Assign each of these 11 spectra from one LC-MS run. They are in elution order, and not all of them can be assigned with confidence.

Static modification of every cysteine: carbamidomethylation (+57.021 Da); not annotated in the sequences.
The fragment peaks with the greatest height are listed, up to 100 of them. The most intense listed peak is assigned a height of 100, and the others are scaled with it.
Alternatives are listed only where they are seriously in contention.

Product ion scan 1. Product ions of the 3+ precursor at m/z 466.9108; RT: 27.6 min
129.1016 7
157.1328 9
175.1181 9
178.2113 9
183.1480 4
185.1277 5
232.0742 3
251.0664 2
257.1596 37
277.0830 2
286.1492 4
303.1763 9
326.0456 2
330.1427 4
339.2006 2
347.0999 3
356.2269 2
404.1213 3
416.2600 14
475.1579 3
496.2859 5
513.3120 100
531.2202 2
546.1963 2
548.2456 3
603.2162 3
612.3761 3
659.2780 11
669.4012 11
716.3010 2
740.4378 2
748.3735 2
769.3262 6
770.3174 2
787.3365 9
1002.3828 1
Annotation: 513.31 (y4), 257.16 (y4++), 416.26 (y3), 669.40 (y6), 659.28 (b6), 157.13 (a2), 175.12 (y1), 787.34 (b8), 303.18 (y2), 769.33 (b8-H2O), 185.13 (b2), 496.29 (y4-NH3), 286.15 (y2-NH3), 475.16 (internal ACDQ), 232.07 (internal AC), 404.12 (internal CDQ), 612.38 (y5), 347.10 (internal ACD), 770.32 (b8-NH3), 740.44 (y7), 531.22 (b5), 339.20 (internal PLQ)
Peptide candidates:
1) ALACDQAGVPLQR, probability 99%
Formula: C58H99N19O19S
Species: Mycolicibacterium smegmatis

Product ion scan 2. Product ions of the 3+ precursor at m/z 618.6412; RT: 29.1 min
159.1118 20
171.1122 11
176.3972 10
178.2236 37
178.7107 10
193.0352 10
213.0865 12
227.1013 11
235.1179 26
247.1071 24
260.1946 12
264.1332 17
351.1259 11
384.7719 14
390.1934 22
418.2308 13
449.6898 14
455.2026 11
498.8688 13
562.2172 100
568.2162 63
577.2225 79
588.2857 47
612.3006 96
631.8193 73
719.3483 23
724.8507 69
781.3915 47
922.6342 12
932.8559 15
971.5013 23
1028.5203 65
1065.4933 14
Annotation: 612.30 (prec-H2O+++), 631.82 (y12++), 724.85 (y14++), 1028.52 (y10), 781.39 (y15++), 971.50 (y9), 264.13 (a2), 418.23 (y4)
Peptide candidates:
1) QYLGEPHGPLVEDEAAK selected as M+1, probability 90%
Formula: C82H125N21O28
Species: Mycolicibacterium smegmatis

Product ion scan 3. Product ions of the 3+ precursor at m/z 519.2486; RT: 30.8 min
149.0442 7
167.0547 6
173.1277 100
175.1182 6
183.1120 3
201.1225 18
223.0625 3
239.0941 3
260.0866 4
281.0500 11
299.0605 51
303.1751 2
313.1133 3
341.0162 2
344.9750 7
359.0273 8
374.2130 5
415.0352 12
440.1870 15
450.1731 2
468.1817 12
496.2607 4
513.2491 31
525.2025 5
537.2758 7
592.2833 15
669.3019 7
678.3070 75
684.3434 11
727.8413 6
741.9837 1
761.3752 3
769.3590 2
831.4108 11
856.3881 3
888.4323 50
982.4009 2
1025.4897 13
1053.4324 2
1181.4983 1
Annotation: 173.13 (a2), 678.31 (y12++), 888.43 (y7), 513.25 (y8++), 201.12 (b2), 592.28 (y10++), 1025.49 (y8), 831.41 (y6), 684.34 (y5), 537.28 (y4), 669.30 (y12-H2O++), 175.12 (y1), 727.84 (y13++), 374.21 (y3), 260.09 (internal GDS), 183.11 (b2-H2O), 303.18 (y2)
Peptide candidates:
1) TVGDSAHGFFYAQR, probability 99%
Formula: C70H98N20O21

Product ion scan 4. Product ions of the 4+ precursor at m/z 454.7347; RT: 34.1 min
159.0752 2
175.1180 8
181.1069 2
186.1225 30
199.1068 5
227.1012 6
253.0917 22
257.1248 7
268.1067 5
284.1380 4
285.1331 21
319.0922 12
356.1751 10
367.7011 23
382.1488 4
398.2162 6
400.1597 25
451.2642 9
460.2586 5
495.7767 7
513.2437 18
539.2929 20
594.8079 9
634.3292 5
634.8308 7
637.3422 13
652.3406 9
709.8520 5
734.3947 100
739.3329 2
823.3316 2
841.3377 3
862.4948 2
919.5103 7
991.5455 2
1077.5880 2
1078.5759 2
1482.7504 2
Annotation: 734.39 (y5), 186.12 (internal GK), 400.16 (internal FHD), 367.70 (y5++), 253.09 (internal HD), 285.13 (internal FH), 539.29 (y9++), 513.24 (b4), 637.34 (y4), 652.34 (y11++), 451.26 (y3), 594.81 (y10-H2O++), 175.12 (y1), 257.12 (b4++), 919.51 (y7), 495.78 (y8++), 227.10 (internal PE), 398.22 (b3), 199.11 (internal PE-CO), 709.85 (y12++), 460.26 (y7++), 284.14 (internal PW), 739.33 (b6), 862.49 (y6), 1077.59 (y9), 159.08 (internal SA)
Peptide candidates:
1) IFHDPESAGKPWYLR, probability 99%
Formula: C86H122N22O22

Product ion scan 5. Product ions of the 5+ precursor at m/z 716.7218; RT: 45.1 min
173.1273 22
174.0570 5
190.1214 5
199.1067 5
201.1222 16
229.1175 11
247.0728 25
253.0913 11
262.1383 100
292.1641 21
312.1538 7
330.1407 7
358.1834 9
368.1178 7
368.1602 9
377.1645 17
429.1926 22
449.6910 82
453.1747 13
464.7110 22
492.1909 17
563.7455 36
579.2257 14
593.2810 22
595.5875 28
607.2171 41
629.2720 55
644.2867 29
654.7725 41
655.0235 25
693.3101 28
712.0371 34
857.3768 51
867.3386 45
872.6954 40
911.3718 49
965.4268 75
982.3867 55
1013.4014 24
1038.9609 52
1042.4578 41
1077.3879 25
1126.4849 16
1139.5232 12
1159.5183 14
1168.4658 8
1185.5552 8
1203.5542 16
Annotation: 965.43 (y17++), 629.27 (b5), 1038.96 (y18++), 857.38 (b7), 1042.46 (b10), 429.19 (b7++), 464.71 (b8++), 1159.52 (y11)
Peptide candidates:
1) MRPEDIDAGGMETVFPWRESDGDGTTVESEHK selected as M+1, probability 90%
Formula: C150H228N42O56S2

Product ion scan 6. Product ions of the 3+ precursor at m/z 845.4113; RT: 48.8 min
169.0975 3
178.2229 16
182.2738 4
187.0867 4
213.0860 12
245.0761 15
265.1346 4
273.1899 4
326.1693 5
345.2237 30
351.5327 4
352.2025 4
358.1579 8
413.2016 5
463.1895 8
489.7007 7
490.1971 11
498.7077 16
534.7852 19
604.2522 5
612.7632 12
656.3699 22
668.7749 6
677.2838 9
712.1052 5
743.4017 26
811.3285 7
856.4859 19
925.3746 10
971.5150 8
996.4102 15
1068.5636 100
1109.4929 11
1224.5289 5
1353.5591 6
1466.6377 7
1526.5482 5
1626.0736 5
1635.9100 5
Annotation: 1068.56 (y10), 345.22 (y3), 743.40 (y7), 656.37 (y6), 856.49 (y8), 534.79 (y10++), 498.71 (b11++), 996.41 (b11), 245.08 (internal DE), 612.76 (b13++), 213.09 (internal PD), 1109.49 (b12), 490.20 (b11-NH3++), 925.37 (b10), 677.28 (b14++), 358.16 (internal IDE), 463.19 (b10++), 971.52 (y9), 811.33 (b9), 1466.64 (b15), 489.70 (b11-H2O++), 668.77 (b14-NH3++), 1353.56 (b14), 326.17 (internal LPD), 604.25 (b13-NH3++), 413.20 (internal PDIS), 1224.53 (b13)
Peptide candidates:
1) ASN[Deamidated]GHSAGQNAIDELPDISPVDGIR, probability 80%
2) ASNGHSAGQ[Deamidated]NAIDELPDISPVDGIR, probability 5%
Same sequence; the site is what is uncertain.

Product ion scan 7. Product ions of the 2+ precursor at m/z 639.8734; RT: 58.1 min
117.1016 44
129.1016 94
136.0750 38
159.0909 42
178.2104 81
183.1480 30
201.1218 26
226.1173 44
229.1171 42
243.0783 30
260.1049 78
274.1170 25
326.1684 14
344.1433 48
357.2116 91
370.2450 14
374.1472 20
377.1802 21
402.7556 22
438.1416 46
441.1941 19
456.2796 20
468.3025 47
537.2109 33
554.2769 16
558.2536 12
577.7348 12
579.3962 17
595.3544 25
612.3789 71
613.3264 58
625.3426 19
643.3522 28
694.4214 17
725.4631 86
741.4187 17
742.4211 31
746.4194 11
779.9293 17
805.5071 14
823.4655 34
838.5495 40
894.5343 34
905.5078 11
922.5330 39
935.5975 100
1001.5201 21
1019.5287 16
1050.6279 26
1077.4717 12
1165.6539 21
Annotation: 935.60 (y8), 357.21 (y3), 725.46 (y6), 612.38 (y5), 344.14 (b3), 468.30 (y8++), 226.12 (internal PQ), 229.12 (b2), 838.55 (y7), 922.53 (b8), 894.53 (a8), 823.47 (b7), 201.12 (a2), 1050.63 (y9), 595.35 (y5-NH3), 1165.65 (y10), 456.28 (y4), 441.19 (b4), 579.40 (internal PILRV), 554.28 (b5), 326.17 (internal DPI), 905.51 (b8-NH3)
Peptide candidates:
1) IDDPILRVPQL, probability 99%
Formula: C58H99N15O17
Species: Mycolicibacterium smegmatis

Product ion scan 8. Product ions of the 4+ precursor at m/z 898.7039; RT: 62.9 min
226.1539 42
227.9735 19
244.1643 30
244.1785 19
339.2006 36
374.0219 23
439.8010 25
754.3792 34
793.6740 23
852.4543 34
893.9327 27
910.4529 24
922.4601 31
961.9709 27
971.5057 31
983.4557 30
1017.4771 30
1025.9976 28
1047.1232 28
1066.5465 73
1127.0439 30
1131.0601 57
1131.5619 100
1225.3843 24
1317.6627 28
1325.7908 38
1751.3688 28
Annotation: 1131.56 (y20++ iso1), 1066.55 (b10), 1131.06 (y20++), 339.20 (internal PLQ), 852.45 (b8), 754.38 (y20+++), 1017.48 (y18-NH3++), 1026.00 (y18++), 1317.66 (y12), 961.97 (y17++)
Peptide candidates:
1) GRPLAEIDVDYTPLQLEDTFADEDERALTAVK selected as M+1, probability 60%

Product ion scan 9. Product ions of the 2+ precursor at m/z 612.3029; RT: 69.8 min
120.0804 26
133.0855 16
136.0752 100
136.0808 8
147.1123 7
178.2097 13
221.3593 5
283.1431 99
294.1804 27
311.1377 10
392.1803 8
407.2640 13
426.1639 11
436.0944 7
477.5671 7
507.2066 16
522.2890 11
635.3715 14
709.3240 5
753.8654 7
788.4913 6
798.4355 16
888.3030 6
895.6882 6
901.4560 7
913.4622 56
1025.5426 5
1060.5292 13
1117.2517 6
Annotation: 136.08 (immonium Y), 283.14 (a2), 913.46 (y7), 294.18 (y2), 120.08 (immonium F), 507.21 (internal DYLD), 798.44 (y6), 635.37 (y5), 1060.53 (y8), 407.26 (y3), 426.16 (b3), 522.29 (y4), 311.14 (b2), 392.18 (internal DYL), 147.11 (y1)
Peptide candidates:
1) YFDYLDIFK, probability 99%
Formula: C62H82N10O16

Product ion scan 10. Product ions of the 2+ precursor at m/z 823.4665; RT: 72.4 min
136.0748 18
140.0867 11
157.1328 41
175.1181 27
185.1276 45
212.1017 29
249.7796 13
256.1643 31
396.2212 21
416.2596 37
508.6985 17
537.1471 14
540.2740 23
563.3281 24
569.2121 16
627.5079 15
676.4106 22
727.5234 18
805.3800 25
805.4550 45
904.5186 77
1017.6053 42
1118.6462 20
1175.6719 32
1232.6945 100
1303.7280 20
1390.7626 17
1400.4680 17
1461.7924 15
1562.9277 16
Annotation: 1232.69 (y12), 904.52 (y8), 805.46 (y7), 185.13 (b2), 1017.61 (y9), 157.13 (a2), 416.26 (y4), 1175.67 (y11), 256.16 (b3), 175.12 (y1), 563.33 (y5), 676.41 (y6), 396.22 (b5-H2O), 1118.65 (y10), 1303.73 (y13), 1390.76 (y14), 1461.79 (y15)
Peptide candidates:
1) ALASAGGTLVELFGLAR, probability 99%
Formula: C74H124N20O22
Species: Mycolicibacterium smegmatis

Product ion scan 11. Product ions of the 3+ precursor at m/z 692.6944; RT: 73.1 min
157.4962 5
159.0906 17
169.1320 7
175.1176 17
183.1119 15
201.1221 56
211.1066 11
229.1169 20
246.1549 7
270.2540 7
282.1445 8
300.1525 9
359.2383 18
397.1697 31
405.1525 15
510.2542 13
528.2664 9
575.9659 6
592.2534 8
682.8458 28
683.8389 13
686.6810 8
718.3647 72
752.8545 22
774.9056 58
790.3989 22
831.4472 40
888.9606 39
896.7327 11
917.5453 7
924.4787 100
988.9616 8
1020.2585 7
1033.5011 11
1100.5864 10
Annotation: no assignments
Peptide candidates: unidentified

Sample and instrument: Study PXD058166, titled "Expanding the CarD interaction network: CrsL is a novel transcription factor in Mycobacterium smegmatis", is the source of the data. Species: Mycolicibacterium smegmatis. Sample conditions: material: cells; genotype: ApeB-FLAG; treatment: anhydrotetracycline induction; dose: 10 ng/mL anhydrotetracycline; time: stationary phase (24 h); medium: Middlebrook 7H9 with 0.2% glycerol and 0.05% Tween 80; extract: anti-FLAG immunoprecipitation eluate. Enzyme used for proteolysis: trypsin. Recorded with HCD fragmentation (instrument: Orbitrap Fusion Lumos).